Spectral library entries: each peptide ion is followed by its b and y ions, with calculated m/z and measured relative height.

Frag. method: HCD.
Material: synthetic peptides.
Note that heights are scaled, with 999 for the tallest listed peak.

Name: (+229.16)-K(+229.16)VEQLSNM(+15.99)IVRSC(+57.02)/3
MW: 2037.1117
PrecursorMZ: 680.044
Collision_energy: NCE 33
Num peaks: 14
179.048 333 y(1)+
266.081 222 y(2)+
294.218 222 b(1)++
343.752 222 b(2)++
408.273 888 b(3)++
422.182 111 y(3)+
472.302 999 b(4)++
521.250 111 y(4)+
528.845 777 b(5)++
572.361 444 b(6)++
629.382 555 b(7)++
634.334 222 y(5)+
702.900 333 b(8)++
982.444 111 y(8)+

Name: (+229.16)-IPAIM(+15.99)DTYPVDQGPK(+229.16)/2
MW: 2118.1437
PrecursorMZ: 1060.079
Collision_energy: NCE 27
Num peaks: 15
343.254 999 b(1)+
473.328 103 y(2)+
511.344 69 b(3)+
530.350 138 y(3)+
624.428 103 b(4)+
658.409 344 y(4)+
773.435 69 y(5)+
886.491 69 b(6)+
888.956 344 y(14)++
969.557 276 y(7)+
1132.620 69 y(8)+
1150.602 69 b(8)+
1233.668 69 y(9)+
1461.750 34 b(11)+
1776.904 34 y(14)+

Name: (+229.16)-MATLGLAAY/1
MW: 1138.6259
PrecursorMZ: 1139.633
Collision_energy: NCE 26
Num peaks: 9
361.211 80 b(1)+
432.248 150 b(2)+
533.295 240 b(3)+
646.380 370 b(4)+
703.401 390 b(5)+
708.393 10 y(7)+
816.485 819 b(6)+
887.522 999 b(7)+
958.559 839 b(8)+

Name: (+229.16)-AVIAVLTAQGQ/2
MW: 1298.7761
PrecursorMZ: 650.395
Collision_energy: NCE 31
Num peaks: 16
147.076 330 y(1)+
204.098 450 y(2)+
301.207 40 b(1)+
332.156 200 y(3)+
400.276 130 b(2)+
403.194 80 y(4)+
504.241 50 y(5)+
513.360 190 b(3)+
584.397 619 b(4)+
617.325 20 y(6)+
683.465 999 b(5)+
796.549 579 b(6)+
897.597 250 b(7)+
968.634 50 b(8)+
1096.693 70 b(9)+
1153.714 30 b(10)+

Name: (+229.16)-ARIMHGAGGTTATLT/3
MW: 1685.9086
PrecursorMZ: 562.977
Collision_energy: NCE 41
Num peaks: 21
120.066 227 y(1)+
229.158 15 b(2)++
233.150 227 y(2)+
301.207 30 b(1)+
419.750 227 b(5)++
448.260 333 b(6)++
457.308 61 b(2)+
483.779 454 b(7)++
512.290 379 b(8)++
540.800 999 b(9)++
570.393 15 b(3)+
591.324 908 b(10)++
641.848 772 b(11)++
677.367 379 b(12)++
701.433 76 b(4)+
727.890 30 b(13)++
838.492 91 b(5)+
895.513 30 b(6)+
966.550 30 b(7)+
1023.572 15 b(8)+
1080.593 30 b(9)+

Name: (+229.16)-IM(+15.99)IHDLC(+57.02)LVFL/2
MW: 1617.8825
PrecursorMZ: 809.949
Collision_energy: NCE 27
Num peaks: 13
279.170 60 y(2)+
428.233 40 b(5)++
484.775 80 b(6)++
564.791 529 b(7)++
621.333 999 b(8)++
670.867 979 b(9)++
740.433 20 b(4)+
744.401 210 b(10)++
855.460 20 b(5)+
968.544 40 b(6)+
1128.574 20 b(7)+
1241.658 20 b(8)+
1340.727 20 b(9)+

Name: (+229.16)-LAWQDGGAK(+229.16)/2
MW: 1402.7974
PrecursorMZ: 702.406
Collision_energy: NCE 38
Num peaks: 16
343.254 829 b(1)+
376.276 440 y(1)+
414.291 859 b(2)+
447.313 110 y(2)+
504.334 120 y(3)+
561.356 999 y(4)+
600.371 260 b(3)+
676.383 320 y(5)+
728.429 150 b(4)+
804.441 230 y(6)+
843.456 380 b(5)+
900.478 30 b(6)+
957.499 70 b(7)+
990.521 200 y(7)+
1028.536 60 b(8)+
1061.558 220 y(8)+

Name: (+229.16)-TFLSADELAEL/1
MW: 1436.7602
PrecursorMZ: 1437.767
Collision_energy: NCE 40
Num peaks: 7
331.218 999 b(1)+
478.286 929 b(2)+
591.370 470 b(3)+
678.402 330 b(4)+
749.440 80 b(5)+
864.466 629 b(6)+
993.509 180 b(7)+

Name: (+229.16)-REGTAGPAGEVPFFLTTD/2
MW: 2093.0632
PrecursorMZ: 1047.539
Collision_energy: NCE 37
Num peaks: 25
134.045 10 y(1)+
235.092 150 y(2)+
336.140 50 y(3)+
386.271 50 b(1)+
449.224 20 y(4)+
513.780 110 b(9)++
515.314 30 b(2)+
572.335 10 b(3)+
578.301 999 b(10)++
627.836 659 b(11)++
673.383 20 b(4)+
676.362 370 b(12)++
744.420 30 b(5)+
749.896 500 b(13)++
801.442 70 b(6)+
823.430 220 b(14)++
840.414 30 y(7)+
879.972 60 b(15)++
930.496 10 b(16)++
969.531 30 b(8)+
1026.553 40 b(9)+
1155.596 400 b(10)+
1254.664 200 b(11)+
1498.785 30 b(13)+
1645.854 10 b(14)+

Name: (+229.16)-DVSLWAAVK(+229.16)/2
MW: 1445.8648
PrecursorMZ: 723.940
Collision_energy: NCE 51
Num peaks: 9
345.197 999 b(1)+
376.276 200 y(1)+
444.266 300 b(2)+
475.344 60 y(2)+
531.298 599 b(3)+
546.381 40 y(3)+
644.382 210 b(4)+
830.461 70 b(5)+
901.498 40 b(6)+